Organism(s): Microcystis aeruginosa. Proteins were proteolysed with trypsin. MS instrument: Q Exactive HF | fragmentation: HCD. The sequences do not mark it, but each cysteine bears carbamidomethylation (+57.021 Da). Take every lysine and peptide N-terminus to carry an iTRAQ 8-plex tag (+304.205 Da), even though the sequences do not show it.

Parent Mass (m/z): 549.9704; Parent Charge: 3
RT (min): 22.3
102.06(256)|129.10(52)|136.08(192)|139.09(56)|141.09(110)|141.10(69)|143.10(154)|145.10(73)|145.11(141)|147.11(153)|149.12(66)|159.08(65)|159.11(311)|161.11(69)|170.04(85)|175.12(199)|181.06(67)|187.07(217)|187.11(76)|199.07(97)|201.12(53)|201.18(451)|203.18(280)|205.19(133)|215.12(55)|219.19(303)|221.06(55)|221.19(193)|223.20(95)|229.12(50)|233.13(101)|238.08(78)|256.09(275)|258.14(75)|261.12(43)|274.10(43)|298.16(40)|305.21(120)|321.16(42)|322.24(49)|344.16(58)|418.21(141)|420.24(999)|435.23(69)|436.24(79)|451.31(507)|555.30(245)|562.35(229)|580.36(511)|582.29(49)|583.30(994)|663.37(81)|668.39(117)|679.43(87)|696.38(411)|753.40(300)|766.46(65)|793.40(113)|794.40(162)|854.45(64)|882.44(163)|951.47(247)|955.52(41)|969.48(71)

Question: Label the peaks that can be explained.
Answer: 451.31 y1 +K | 580.36 y2 +E | 679.43 y3 +V | 766.46 y4 +S | 420.24 b1 +D | 583.30 b2 +Y | 696.38 b3 +I | 753.40 b4 +G | 882.44 b5 +E | 969.48 b6 +S | 562.35 y2-H2O | 951.47 b6-H2O | 555.30 a2 | 668.39 a3 | 854.45 a5 | 159.08 GE-CO internal | 159.11 SV-CO internal | 187.07 GE internal | 187.11 SV internal | 201.12 VE-CO internal | 229.12 VE internal | 256.09 GES-H2O internal | 274.10 GES internal | 102.06 imm. E | 136.08 imm. Y | 305.21 intact tag

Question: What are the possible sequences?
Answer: DYIGESVEK
How sure: 99%
Lower-ranked matches: none found

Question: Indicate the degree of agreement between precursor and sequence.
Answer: Calculated m/z: 549.9732; error: -5.0 ppm.